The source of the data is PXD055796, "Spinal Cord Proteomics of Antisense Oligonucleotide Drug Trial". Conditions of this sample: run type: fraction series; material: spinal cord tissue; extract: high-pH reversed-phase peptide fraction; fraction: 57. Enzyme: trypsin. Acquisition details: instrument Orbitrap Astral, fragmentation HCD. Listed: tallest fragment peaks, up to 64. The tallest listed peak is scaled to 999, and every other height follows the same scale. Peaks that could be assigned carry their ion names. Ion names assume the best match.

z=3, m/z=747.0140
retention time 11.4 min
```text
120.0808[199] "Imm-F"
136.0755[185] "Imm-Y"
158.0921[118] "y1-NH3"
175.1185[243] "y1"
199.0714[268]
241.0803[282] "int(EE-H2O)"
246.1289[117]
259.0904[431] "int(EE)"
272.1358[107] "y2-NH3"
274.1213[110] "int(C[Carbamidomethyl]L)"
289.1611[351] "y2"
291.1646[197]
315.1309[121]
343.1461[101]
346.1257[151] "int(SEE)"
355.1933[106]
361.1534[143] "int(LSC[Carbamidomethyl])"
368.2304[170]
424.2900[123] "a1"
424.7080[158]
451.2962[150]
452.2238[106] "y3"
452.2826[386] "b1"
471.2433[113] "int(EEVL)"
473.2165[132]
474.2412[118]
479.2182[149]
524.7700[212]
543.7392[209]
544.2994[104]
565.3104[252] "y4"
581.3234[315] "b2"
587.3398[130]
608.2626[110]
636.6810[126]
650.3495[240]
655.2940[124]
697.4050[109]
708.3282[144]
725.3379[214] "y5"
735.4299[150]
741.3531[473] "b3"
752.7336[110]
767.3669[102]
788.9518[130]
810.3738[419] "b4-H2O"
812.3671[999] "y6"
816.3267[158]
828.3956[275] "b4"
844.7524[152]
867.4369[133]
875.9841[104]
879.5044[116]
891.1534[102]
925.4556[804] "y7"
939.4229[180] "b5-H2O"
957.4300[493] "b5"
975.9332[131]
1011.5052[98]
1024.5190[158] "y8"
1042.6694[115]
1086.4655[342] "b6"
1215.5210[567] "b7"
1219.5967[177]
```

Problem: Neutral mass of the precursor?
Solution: Computed: 2238.020 Da. Method: (m/z − 1.00728) × 3.

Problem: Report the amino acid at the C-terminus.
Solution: Arginine, symbol R.

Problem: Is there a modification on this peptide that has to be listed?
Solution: Yes. Reportable: a TMTpro tag on the N-terminus, carbamidomethylation on C3 and carbamidomethylation on C11.

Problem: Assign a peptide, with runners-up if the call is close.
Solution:
1. [TMTpro]-FEC[Carbamidomethyl]SEEEVLSC[Carbamidomethyl]LYNR | 99%